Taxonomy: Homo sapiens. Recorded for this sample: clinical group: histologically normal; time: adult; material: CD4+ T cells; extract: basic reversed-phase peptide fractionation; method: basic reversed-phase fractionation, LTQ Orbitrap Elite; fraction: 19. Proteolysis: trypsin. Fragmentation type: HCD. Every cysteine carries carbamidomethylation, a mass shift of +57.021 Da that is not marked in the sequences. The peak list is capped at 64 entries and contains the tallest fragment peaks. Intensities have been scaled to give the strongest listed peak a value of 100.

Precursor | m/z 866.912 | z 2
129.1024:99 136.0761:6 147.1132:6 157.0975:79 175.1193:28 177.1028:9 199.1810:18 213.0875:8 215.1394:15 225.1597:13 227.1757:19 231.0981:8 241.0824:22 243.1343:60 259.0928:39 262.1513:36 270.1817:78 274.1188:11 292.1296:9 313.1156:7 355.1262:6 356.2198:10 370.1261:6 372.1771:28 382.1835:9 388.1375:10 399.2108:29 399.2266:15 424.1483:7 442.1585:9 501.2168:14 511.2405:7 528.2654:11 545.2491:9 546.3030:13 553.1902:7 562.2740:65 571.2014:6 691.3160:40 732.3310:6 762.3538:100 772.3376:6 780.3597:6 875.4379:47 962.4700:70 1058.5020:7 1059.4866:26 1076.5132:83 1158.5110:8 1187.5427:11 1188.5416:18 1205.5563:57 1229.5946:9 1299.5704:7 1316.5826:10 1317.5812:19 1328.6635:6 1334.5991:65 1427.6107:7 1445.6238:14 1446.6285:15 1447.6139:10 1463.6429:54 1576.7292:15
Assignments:
* 129.1024 = a1
* 136.0761 = imm. Y
* 157.0975 = b1
* 175.1193 = y1
* 215.1394 = internal LE-CO
* 231.0981 = internal EE-CO
* 241.0824 = internal EE-H2O
* 243.1343 = internal LE
* 259.0928 = internal EE
* 262.1513 = y2
* 270.1817 = b2
* 370.1261 = internal EEE-H2O
* 372.1771 = internal LEE
* 382.1835 = y3-NH3
* 388.1375 = internal EEE
* 399.2108 = y3
* 399.2266 = b3
* 501.2168 = internal LEEE
* 528.2654 = b4
* 545.2491 = y4-NH3
* 562.2740 = y4
* 691.3160 = y5
* 732.3310 = y12^2
* 762.3538 = y6
* 780.3597 = y13-NH3^2
* 875.4379 = y7
* 962.4700 = y8
* 1058.5020 = y9-H2O
* 1059.4866 = y9-NH3
* 1076.5132 = y9
* 1187.5427 = y10-H2O
* 1205.5563 = y10
* 1317.5812 = b11-NH3
* 1445.6238 = y12-H2O
* 1446.6285 = y12-H2O iso1
* 1463.6429 = y12
* 1576.7292 = y13
Interpretation: [Carbamyl]-ILEEENSLAEYHSR
Confidence: 99%
Mods: carbamylation on the N-terminus | Formula: C73H113N21O28 | Monoisotopic mass: 1731.8064 Da | Bond coverage: 13 of 13 | Protein: Activating signal cointegrator 1 (TRIP4, Q15650) | Residues: 335-348 | Precursor neutral mass: 1731.809 Da